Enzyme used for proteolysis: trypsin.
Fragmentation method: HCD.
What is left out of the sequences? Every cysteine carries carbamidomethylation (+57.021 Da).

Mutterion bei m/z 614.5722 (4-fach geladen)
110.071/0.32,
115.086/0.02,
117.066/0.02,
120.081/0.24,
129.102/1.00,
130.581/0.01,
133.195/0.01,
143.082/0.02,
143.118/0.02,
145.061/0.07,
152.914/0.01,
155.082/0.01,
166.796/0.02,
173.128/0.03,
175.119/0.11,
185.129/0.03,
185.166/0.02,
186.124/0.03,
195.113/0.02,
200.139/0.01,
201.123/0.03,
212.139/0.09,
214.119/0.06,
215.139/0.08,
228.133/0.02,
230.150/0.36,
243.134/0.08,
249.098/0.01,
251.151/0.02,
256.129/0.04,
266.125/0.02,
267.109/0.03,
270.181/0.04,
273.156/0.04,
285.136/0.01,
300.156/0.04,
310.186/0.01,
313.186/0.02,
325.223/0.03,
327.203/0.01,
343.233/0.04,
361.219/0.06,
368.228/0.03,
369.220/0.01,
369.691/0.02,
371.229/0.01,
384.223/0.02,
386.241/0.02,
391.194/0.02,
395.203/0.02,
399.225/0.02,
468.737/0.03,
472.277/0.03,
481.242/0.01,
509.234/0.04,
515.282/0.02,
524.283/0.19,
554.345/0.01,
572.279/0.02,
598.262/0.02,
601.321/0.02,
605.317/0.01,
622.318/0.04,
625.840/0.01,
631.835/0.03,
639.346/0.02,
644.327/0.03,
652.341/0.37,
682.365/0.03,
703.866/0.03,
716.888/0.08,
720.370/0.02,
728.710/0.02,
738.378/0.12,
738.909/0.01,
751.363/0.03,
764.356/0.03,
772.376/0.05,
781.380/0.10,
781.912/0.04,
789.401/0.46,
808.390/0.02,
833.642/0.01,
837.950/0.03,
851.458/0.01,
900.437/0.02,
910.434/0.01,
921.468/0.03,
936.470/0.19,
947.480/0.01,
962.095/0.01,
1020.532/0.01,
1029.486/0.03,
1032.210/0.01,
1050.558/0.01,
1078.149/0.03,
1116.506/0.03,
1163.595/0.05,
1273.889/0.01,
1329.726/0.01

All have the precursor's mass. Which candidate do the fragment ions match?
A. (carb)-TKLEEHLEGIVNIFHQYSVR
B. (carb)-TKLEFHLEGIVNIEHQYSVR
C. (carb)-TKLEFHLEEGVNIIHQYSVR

Answer: A
Ion matches (b and y): 20 for A, 10 for B and 10 for C.

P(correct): 99%
Ion assignments: 789.401 y6, 652.341 y5, 110.071 imm. H, 120.081 imm. F, 524.283 y4, 936.470 y7, 175.119 y1, 781.380 b6, 215.139 internal-LE-CO, 243.134 internal-LE, 716.888 y12^2, 145.061 b1, 214.119 internal-VN, 361.219 y3, 1163.595 y9, 772.376 y6-NH3, 273.156 b2, 256.129 b2-NH3, 270.181 internal-GIV, 300.156 internal-LEG, 509.234 internal-LEEH, 631.835 y10^2, 186.124 internal-VN-CO, 764.356 b6-NH3, 703.866 b12^2, 837.950 y14^2, 267.109 internal-EH, 468.737 y7^2, 644.327 b5, 368.228 b3-H2O, 515.282 b4, 386.241 b3, 384.223 internal-GIVN, 228.133 internal-NI, 266.125 internal-HQ, 399.225 internal-EGIV, 251.151 internal-HL, 117.066 a1, 391.194 b6^2, 395.203 y6^2, 249.098 internal-EH-H2O, 327.203 internal-IVN, 285.136 internal-FH, 371.229 internal-KLE, 200.139 internal-NI-CO